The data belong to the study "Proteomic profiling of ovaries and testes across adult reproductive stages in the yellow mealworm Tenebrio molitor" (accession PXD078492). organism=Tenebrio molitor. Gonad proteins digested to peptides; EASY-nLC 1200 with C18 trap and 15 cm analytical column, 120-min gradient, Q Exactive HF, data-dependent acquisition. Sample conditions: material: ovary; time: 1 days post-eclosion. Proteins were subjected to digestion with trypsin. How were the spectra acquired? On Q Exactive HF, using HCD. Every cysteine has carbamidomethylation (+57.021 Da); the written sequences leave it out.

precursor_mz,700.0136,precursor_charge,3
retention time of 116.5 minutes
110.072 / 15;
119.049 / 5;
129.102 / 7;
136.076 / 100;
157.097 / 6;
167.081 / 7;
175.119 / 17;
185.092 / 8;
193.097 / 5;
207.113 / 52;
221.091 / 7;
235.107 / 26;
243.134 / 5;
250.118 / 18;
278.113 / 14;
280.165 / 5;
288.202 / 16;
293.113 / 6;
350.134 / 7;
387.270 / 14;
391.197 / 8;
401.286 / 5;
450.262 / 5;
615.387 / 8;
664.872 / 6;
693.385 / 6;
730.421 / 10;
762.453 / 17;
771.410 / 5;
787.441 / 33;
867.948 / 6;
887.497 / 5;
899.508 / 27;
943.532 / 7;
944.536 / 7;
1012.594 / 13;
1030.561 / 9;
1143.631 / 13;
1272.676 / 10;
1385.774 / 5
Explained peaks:
y_1 +R	175.119
y_2 +L	288.202
y_3 +V	387.270
y_5 +LD	615.387
y_6 +F	762.453
y_7 +H	899.508
y_7 2+	450.262
y_8 +L	1012.594
y_9 +M	1143.631
y_10 +E	1272.676
y_11 +L	1385.774
y_11 2+	693.385
y_14 2+ +GYE	867.948
b_2 +YA	235.107
a_2	207.113
int(GY-CO)	193.097
int(GY)	221.091
int(EL)	243.134
int(YE)	293.113
int(EGY)	350.134
immonium H	110.072
immonium Y	136.076
Match: YAEGYELEMLHFLDVLR
Confidence: confident, 99%
Chemical formula: C97H144N22O28S
Monoisotopic mass: 2097.0241 Da
Mass error: -2.4 ppm
Matched intensity: 70%
Bonds covered: 12 of 16
Taxon: Tenebrio molitor
Neutral mass: 2097.019 Da